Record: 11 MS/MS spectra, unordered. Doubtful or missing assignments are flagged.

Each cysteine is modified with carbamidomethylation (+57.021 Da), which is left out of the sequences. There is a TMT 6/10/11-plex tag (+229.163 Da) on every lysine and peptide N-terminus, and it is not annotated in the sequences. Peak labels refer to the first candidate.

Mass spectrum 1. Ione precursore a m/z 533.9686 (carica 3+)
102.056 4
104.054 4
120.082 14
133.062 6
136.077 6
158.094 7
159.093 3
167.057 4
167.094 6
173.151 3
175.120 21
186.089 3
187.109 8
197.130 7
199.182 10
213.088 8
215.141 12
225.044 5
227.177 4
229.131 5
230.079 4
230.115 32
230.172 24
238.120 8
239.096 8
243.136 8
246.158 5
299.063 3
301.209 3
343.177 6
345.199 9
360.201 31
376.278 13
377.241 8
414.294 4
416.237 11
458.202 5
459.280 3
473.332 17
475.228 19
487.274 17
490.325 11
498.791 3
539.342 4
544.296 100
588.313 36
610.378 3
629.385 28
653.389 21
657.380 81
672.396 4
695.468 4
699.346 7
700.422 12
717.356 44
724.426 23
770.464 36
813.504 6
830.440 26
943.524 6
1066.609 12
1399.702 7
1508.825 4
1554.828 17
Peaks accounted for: 102.06: imm. E, 158.09: y1-NH3, 175.12: y1, 186.09: int(NA), 199.18: int(IL-CO), 215.14: int(LE-CO), 227.18: int(IL), 229.13: y2-NH3, 230.08: int(N[Deamidated]N), 230.17: whole tag, 238.12: y4^2, 243.14: int(LE), 246.16: y2, 343.18: y3-NH3, 345.20: b1, 360.20: y3, 416.24: b2, 458.20: y4-NH3, 459.28: a3, 475.23: y4, 487.27: b3, 544.30: b4, 588.31: y5, 629.39: a5, 657.38: b5, 699.35: y6-H2O, 717.36: y6, 770.46: b6, 830.44: y7, 943.52: y8
Match: DAAGILLEIN[Deamidated]NAR, 99%
Precursor error: +0.6 ppm
Measured neutral mass: 1598.884 Da

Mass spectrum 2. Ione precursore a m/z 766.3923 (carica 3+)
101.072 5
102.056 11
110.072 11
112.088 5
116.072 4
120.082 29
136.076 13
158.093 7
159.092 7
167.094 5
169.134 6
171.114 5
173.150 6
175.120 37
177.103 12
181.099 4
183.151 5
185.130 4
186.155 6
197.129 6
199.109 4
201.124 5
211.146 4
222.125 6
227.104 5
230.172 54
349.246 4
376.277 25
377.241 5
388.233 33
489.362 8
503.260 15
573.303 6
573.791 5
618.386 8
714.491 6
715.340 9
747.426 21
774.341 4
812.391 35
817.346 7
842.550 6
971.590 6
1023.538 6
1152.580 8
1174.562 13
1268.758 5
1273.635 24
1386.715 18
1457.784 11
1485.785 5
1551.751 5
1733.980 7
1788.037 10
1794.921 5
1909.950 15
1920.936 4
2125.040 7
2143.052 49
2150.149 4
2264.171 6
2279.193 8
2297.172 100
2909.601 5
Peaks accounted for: no ion series assigned
Match: none found
Measured neutral mass: 2296.155 Da

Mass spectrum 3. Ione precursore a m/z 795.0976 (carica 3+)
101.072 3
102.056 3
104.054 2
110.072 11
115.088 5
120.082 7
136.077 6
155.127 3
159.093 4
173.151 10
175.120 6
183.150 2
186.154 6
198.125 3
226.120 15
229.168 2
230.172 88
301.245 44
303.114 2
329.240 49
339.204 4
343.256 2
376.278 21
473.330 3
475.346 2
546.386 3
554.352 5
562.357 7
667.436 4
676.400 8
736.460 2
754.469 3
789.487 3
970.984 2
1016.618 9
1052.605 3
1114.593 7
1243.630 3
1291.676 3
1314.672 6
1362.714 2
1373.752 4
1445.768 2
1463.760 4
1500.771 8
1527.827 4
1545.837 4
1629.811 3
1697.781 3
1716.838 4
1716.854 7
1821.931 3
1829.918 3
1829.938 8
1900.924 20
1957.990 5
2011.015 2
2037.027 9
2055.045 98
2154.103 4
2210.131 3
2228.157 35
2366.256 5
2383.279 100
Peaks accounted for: 101.07: imm. Q, 102.06: imm. E, 104.05: imm. M, 159.09: imm. W, 198.13: int(PQ-CO), 226.12: int(PQ), 230.17: whole tag, 301.25: a1, 329.24: b1, 339.20: int(PQL), 376.28: y1, 554.35: b3, 562.36: y2, 667.44: b4, 676.40: y3, 736.46: b5-H2O, 754.47: b5, 789.49: y4, 970.98: y15-NH3^2, 1243.63: y8, 1291.68: b10, 1314.67: y9, 1362.71: b11, 1463.76: b12, 1500.77: y11, 1629.81: y12, 1716.84: y13, 1821.93: b15, 1829.94: y14, 1957.99: y15, 2037.03: y16-H2O, 2055.05: y16, 2383.28: p
Match: VPQLSESVAEATMLNWK + a sodium ion in place of a proton (+21.982 Da) (site open), 90%
Organism: Cupriavidus necator
Measured neutral mass: 2382.271 Da

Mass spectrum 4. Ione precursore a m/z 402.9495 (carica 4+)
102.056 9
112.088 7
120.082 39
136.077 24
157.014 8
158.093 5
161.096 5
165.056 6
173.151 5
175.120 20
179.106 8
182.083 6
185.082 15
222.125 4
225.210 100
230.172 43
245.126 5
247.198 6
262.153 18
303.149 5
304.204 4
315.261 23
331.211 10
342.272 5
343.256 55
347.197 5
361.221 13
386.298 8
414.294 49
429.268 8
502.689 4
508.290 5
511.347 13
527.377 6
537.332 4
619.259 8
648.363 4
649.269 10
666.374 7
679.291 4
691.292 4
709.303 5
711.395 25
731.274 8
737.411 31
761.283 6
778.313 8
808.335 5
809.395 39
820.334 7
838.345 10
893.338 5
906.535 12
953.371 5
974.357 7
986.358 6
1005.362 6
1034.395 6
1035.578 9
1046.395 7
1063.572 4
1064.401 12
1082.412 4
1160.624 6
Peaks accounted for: no ion series assigned
Match: unassigned
Measured neutral mass: 1607.769 Da

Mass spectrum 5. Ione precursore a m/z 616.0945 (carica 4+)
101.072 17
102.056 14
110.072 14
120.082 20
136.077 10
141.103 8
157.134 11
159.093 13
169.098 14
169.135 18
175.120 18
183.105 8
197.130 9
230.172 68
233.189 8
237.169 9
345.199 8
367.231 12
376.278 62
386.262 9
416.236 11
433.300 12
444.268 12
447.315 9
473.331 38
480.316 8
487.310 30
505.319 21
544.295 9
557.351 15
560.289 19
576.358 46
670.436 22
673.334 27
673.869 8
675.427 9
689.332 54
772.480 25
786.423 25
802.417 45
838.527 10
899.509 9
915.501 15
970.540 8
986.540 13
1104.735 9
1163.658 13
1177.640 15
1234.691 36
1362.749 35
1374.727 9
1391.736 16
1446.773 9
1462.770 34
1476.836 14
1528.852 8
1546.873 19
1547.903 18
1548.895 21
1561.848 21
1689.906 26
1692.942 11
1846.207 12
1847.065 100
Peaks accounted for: no ion series assigned
Match: not identified
Measured neutral mass: 2460.349 Da

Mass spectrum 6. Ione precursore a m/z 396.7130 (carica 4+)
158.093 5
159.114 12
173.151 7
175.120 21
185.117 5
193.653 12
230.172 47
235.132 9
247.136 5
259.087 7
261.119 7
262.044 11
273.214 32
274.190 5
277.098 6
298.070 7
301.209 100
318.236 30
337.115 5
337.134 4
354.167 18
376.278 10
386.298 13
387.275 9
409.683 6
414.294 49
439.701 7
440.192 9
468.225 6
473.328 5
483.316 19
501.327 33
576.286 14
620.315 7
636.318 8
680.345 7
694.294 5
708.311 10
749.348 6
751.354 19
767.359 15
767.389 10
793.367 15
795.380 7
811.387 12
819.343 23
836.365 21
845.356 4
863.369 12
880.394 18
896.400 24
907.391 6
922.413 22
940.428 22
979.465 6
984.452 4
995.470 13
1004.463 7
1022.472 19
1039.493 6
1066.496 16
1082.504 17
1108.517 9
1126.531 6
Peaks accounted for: 158.09: y1-NH3, 175.12: y1, 230.17: whole tag, 273.21: a1, 274.19: y2, 301.21: b1, 386.30: a2, 387.28: y3, 414.29: b2, 473.33: a3, 483.32: b3-H2O, 501.33: b3, 767.39: b5, 984.45: y8, 1066.50: y9-NH3
Match: AISVEMPTTLVR, carrying a calcium ion in place of two protons (+37.947 Da) at an undetermined site, 90%
Organism: Cupriavidus necator
Measured neutral mass: 1582.823 Da

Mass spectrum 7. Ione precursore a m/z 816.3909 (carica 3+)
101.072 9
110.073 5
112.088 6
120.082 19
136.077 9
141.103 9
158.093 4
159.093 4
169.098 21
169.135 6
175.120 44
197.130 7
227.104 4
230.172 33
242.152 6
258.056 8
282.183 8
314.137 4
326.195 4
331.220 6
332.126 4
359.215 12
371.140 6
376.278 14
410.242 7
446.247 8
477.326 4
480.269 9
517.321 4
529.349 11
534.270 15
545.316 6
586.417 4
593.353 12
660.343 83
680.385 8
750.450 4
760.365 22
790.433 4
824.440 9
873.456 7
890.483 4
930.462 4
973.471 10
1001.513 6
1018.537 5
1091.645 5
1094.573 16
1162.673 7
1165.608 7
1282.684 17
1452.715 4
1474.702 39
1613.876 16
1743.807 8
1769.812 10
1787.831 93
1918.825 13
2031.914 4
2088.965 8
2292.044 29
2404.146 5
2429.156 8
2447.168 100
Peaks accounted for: 101.07: imm. Q, 112.09: imm. R-NH3, 120.08: imm. F, 158.09: y1-NH3, 175.12: y1, 230.17: whole tag, 314.14: int(DPT), 331.22: a1, 359.22: b1, 446.25: b2, 517.32: a3, 529.35: y4, 545.32: b3, 660.34: b4, 873.46: y7-NH3, 890.48: y7, 1001.51: y8-NH3, 1018.54: y8, 1452.72: y12, 1769.81: y15-H2O, 1787.83: y15, 1918.83: b15, 2031.91: b16, 2088.97: y18, 2447.17: p
Match: ESVDPTDAFSEQTMELLQR with a sodium ion in place of a proton (+21.982 Da); the site is not settled, 90%
Organism: Cupriavidus necator
Measured neutral mass: 2446.151 Da

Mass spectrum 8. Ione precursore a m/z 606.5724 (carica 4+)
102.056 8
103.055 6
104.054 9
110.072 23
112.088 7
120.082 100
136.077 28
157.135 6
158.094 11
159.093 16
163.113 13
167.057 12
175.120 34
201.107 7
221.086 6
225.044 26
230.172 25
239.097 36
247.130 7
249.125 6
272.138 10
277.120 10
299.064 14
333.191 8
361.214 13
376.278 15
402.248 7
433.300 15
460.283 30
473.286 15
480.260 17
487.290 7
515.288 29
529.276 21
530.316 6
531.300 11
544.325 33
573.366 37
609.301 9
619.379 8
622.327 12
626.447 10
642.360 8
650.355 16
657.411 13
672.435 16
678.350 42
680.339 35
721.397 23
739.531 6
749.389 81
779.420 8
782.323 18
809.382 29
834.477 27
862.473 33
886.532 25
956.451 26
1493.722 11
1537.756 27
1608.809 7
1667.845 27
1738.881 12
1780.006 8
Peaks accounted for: no ion series assigned
Match: no confident match
Measured neutral mass: 2422.260 Da

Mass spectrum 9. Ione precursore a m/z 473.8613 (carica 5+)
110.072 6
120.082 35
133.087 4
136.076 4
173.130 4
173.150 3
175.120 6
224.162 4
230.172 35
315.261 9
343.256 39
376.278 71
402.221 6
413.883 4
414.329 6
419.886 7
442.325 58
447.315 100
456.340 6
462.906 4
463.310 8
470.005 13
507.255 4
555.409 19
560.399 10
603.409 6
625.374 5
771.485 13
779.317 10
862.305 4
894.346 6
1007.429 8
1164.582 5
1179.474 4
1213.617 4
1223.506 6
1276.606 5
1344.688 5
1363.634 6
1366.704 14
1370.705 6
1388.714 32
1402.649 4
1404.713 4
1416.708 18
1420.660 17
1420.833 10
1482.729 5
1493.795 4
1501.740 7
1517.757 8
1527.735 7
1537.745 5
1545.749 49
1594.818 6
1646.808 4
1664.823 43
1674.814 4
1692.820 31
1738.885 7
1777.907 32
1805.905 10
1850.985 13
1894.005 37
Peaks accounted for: 110.07: imm. H, 120.08: imm. F, 224.16: y2^2, 230.17: whole tag, 315.26: a1, 343.26: b1, 376.28: y1, 414.33: a2, 442.33: b2, 447.32: y2, 555.41: b3, 560.40: y3, 771.49: b5, 1366.70: y10, 1517.76: a12, 1527.74: b12-H2O, 1545.75: b12, 1594.82: y12, 1664.82: a13, 1674.81: b13-H2O, 1692.82: b13, 1777.91: a14, 1805.91: b14
Match: LVITDLDGNAHEFLIAK plus a calcium ion in place of two protons (+37.947 Da), site not determined, 90%
Organism: Cupriavidus necator
Measured neutral mass: 2364.270 Da

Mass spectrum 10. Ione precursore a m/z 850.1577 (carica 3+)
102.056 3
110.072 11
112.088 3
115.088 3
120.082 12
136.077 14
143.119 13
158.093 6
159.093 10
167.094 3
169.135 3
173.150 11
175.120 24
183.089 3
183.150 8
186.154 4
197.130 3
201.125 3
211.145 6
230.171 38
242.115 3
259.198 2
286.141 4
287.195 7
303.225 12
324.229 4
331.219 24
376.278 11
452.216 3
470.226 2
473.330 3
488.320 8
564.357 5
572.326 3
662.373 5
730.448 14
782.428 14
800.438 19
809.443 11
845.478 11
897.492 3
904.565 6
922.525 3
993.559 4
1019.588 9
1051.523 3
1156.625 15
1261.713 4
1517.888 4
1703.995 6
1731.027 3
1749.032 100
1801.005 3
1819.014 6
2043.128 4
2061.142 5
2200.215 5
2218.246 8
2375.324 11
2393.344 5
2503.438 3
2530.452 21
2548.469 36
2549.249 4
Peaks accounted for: 102.06: imm. E, 112.09: imm. R-NH3, 158.09: y1-NH3, 169.14: int(PV-CO), 175.12: y1, 183.15: int(PI-CO), 197.13: int(PV), 201.13: int(TV), 211.15: int(PI), 230.17: whole tag, 242.12: int(P[Oxidation]Q), 303.23: a1, 324.23: int(PIL), 331.22: b1, 470.23: int(P[Oxidation]QID), 488.32: y4, 572.33: b3, 730.45: y6, 782.43: b5-H2O, 800.44: b5, 845.48: y7, 897.49: b6, 1156.63: y10, 1704.00: b13, 1731.03: y15-H2O, 1749.03: y15, 1801.01: b14-H2O, 1819.01: b14, 2043.13: b16-H2O, 2061.14: b16, 2218.25: y19, 2548.47: p
Match: TP[Oxidation]QIDPILLRPVDDLELTVR, 40%
Measured neutral mass: 2547.451 Da

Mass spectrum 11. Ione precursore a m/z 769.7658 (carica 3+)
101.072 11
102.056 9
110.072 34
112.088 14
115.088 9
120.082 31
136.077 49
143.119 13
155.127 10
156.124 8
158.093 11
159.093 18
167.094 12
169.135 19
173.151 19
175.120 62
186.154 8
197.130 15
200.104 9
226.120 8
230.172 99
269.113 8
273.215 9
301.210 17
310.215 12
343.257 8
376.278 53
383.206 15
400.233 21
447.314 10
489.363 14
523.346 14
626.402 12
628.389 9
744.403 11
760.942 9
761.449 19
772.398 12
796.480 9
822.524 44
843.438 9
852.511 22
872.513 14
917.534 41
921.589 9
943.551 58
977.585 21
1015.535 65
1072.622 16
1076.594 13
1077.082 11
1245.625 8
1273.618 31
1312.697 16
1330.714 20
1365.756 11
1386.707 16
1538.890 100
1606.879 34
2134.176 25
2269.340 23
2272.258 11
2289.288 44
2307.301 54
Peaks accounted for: 101.07: imm. Q, 102.06: imm. E, 112.09: imm. R-NH3, 120.08: imm. F, 158.09: y1-NH3, 175.12: y1, 230.17: whole tag, 273.22: a1, 301.21: b1, 310.22: int(IVP), 383.21: y3-NH3, 400.23: y3, 626.40: y5, 822.52: y7, 921.59: y8, 977.59: b5, 1245.63: a7, 1273.62: b7, 1312.70: y11-H2O, 1330.71: y11, 1386.71: b8, 2307.30: p
Match: AGKFDEEIVPVLIPQR, carrying a calcium ion in place of two protons (+37.947 Da) at an undetermined site, 90%
Organism: Cupriavidus necator
Measured neutral mass: 2306.276 Da

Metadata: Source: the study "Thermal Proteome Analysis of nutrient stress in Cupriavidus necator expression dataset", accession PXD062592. The sample was sourced from Cupriavidus necator H16. The enzyme used for digestion was trypsin. These spectra were measured on Q Exactive. Peaks come from MaxQuant's processed lists, in which most multiply charged fragments are given as 1+.